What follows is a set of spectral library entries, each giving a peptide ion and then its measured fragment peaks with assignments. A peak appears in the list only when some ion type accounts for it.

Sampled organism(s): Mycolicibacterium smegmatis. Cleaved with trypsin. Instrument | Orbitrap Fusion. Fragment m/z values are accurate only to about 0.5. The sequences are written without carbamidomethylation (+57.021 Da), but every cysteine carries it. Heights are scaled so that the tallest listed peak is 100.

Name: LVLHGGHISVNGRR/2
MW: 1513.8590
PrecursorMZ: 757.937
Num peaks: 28
157.09 10 y1-H2O
175.16 100 y1
185.19 25 a2
195.13 7 b2-H2O
213.16 24 b2
435.33 26 a4
463.37 11 b4
502.31 16 y4 or b5-H2O
520.31 13 b5
527.07 15 y10 2+
595.44 86 y11 2+
652.04 52 y12 2+
688.46 15 y6
749.03 64 prec-H2O 2+
801.37 7 y7
827.53 10 b8
896.56 18 b9-H2O
897.72 7 b9-H2O 13C
921.62 11 y8-NH3
938.47 10 y8
978.56 12 y9-NH3
979.55 9 y9-NH3 13C
995.69 13 y9 or b10-H2O
1035.63 39 y10-NH3
1036.64 9 y10-NH3 13C
1052.69 29 y10
1172.74 8 y11-NH3
1340.88 15 b13
Reliability: 0.99